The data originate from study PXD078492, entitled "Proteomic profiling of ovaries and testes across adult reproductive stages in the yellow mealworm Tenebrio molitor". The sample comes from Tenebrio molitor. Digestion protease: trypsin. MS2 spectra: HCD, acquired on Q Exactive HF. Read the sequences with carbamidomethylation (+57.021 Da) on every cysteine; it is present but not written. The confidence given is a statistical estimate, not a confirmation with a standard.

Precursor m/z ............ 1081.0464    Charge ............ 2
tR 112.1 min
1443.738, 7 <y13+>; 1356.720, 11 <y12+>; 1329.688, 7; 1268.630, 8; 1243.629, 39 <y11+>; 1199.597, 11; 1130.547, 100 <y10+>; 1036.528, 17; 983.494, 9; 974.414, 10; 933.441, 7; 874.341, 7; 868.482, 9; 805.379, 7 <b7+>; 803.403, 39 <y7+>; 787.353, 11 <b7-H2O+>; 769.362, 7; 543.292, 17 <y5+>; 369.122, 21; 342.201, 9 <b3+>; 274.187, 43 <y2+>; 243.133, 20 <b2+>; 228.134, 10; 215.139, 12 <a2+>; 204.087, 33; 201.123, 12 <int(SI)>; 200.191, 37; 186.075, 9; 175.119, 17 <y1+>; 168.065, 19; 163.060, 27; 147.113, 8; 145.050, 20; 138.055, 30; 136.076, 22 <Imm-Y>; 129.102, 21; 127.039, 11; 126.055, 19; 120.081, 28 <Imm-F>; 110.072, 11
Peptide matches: {"EIVFDNSILPTEPYPGDVR": 0.99}
PTMs: none
Chemical formula: C98H149N23O32
Monoisotopic mass: 2160.0739 Da
Precursor error: +2.0 ppm
Intensity explained: 52%
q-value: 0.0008
Protein match: Mff-like domain-containing protein (GEV33_006926, A0A8J6HKA0)
Position in protein: 79-97
Order not fixed by the main ion series: E1-I2, F4-N6, P10-E12, P13-Y14, P15-D17